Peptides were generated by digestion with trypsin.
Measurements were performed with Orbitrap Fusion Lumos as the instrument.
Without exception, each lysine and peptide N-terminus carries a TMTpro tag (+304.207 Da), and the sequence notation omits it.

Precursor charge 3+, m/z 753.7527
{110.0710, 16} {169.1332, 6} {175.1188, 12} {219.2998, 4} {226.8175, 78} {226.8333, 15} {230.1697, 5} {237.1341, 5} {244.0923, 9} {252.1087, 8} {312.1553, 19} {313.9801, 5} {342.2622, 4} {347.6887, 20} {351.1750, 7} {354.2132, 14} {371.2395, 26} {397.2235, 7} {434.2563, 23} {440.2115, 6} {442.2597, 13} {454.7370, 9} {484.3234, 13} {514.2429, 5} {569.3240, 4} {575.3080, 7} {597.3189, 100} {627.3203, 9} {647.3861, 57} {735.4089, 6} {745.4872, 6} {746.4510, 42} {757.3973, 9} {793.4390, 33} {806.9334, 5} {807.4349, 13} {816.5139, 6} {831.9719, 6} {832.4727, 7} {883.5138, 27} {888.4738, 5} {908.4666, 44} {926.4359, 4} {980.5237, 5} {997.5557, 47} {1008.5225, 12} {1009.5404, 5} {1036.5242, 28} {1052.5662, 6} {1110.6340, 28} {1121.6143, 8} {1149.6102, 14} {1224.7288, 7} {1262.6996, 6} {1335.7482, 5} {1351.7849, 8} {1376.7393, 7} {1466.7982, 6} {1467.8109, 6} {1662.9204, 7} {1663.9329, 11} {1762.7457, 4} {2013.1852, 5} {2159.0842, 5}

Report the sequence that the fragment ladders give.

In neutral form, the 3+ precursor at m/z 753.7527 has a mass of 2258.236 Da.

The y-ion series, read from the C-terminus, with a start of 19.018 (water plus a proton):
y1 175.1188: +156.1010 = R
y3 371.2395: +196.1207 = tentatively P + V, order unknown
y4 484.3234: +113.0839 = L/I
y5 647.3861: +163.0627 = Y
y6 746.4510: +99.0649 = V
y7 883.5138: +137.0628 = H
y8 997.5557: +114.0419 = N
y9 1110.6340: +113.0783 = L/I
y11 1351.7849: +241.1509 = tentatively L/I + Q, order unknown
y12 1466.7982: +115.0133 = D
y14 1662.9204: +196.1222 = tentatively P + V, order unknown
Beyond the last y ion, up to the whole peptide (MH+): 596.32 = tentatively E + Y, after taking off the terminal +304.21, order unknown

b ladder (N-terminus first), start = proton (1.007):
b1 434.2563: +433.2490 = E with the terminal +304.21
b2 597.3189: +163.0626 = Y
b4 793.4390: +196.1201 = tentatively P + V, order unknown
b5 908.4666: +115.0276 = D
b6 1036.5242: +128.0576 = Q
b7 1149.6102: +113.0860 = L/I
b8 1262.6996: +113.0894 = L/I
b9 1376.7393: +114.0397 = N

Result: EY[gap 196.1201]DQLLNHVYL[gap 196.1207]R, incomplete where a mass is shown. L stands for leucine or isoleucine, which have the same mass.

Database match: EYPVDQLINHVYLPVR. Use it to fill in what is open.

The gap of 196.1201 is PV, calculated 196.121.
The gap of 196.1207 is PV, calculated 196.121.
Peptide mass: 2258.238 Da (calculated).

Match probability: 99%
Assigned peaks: imm H (110.0710), y1 (175.1188), internal HV (237.1341), internal DQ (244.0923), internal NH (252.1087), internal PVD (312.1553), internal NHV (351.1750), y3-NH3 (354.2132), y3 (371.2395), b1 (434.2563), internal PVDQ (440.2115), y7^2+ (442.2597), y4 (484.3234), internal NHVY (514.2429), a2 (569.3240), b2 (597.3189), y5 (647.3861), y6 (746.4510), b10^2+ (757.3973), b4 (793.4390), b11^2+ (806.9334), y14^2+ (831.9719), y14^2+ isotope (832.4727), y7 (883.5138), b12^2+ (888.4738), b5 (908.4666), y8-NH3 (980.5237), y8 (997.5557), b6 (1036.5242), y9 (1110.6340), a7 (1121.6143), b7 (1149.6102), b8 (1262.6996), y11 (1351.7849), b9 (1376.7393), y12 (1466.7982), y12 isotope (1467.8109), y14 (1662.9204), y14 isotope (1663.9329)